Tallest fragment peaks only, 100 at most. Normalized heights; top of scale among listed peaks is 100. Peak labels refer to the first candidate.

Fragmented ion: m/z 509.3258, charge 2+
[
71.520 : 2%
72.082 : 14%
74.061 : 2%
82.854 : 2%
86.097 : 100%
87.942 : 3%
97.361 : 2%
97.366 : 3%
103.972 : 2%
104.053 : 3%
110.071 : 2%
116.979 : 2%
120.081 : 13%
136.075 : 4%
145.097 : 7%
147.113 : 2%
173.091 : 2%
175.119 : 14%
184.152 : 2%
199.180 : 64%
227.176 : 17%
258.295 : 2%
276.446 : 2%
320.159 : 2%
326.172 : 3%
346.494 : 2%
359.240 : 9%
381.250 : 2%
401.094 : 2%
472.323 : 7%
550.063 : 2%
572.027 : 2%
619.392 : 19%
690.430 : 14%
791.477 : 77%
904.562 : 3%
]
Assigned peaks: y1 at 175.119, y3 at 359.240, y4 at 472.323, y5 at 619.392, y6 at 690.430, y7 at 791.477, y8 at 904.562, b2 at 227.176, b4-18 at 381.250, a2 at 199.180, internal TA-28 at 145.097, internal TA at 173.091, internal TAF at 320.159, immonium T at 74.061, immonium L/I at 86.097, immonium F at 120.081
Top candidate: LITAFLAIR [99%]
Precursor mass error: -1.2 ppm
Backbone bonds with an ion: 7 of 8
Precursor neutral mass: 1016.637 Da
Stretches of unproven order: A7-I8

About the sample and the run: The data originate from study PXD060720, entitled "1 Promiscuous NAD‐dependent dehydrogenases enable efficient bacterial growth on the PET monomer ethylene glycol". The sample analysed here came from Paracoccus denitrificans SD1. Conditions of this sample: material: cells. Peptides were produced with trypsin as the protease. Which instrument and fragmentation? Orbitrap Exploris 480 and HCD.